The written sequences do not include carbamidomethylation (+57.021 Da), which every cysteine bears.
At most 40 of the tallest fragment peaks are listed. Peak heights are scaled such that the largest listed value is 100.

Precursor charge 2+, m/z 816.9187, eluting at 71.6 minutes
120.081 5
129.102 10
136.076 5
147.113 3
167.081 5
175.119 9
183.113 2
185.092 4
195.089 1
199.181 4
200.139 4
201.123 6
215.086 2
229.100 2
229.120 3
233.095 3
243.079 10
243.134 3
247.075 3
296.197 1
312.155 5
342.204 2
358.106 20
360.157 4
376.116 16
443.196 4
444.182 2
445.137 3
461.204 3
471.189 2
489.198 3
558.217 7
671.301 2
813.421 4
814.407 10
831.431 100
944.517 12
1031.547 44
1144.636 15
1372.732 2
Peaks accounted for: [(167.081, "internal PS-H2O"), (175.119, "y_1"), (183.113, "internal LS-H2O"), (185.092, "internal PS"), (201.123, "internal LS"), (229.120, "internal DL"), (233.095, "a_2"), (243.079, "b_2-H2O"), (247.075, "internal MD"), (342.204, "internal DLL"), (358.106, "b_3-H2O"), (360.157, "internal MDL"), (376.116, "b_3"), (461.204, "a_4"), (471.189, "b_4-H2O"), (489.198, "b_4"), (671.301, "b_6-H2O"), (813.421, "y_8-H2O"), (814.407, "y_8-NH3"), (831.431, "y_8"), (944.517, "y_9"), (1031.547, "y_10"), (1144.636, "y_11"), (1372.732, "y_13")]
Sequence: EMDLLSIPSNTGSLR
Assignment confidence: very strong
PTMs: none | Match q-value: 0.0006 | Precursor neutral mass: 1631.823 Da | Stretches of unproven order: E1-M2, P8-L14

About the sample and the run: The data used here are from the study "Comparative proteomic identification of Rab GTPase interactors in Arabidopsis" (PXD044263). Species: Arabidopsis thaliana. enzyme=trypsin. For these measurements the instrument was Q Exactive.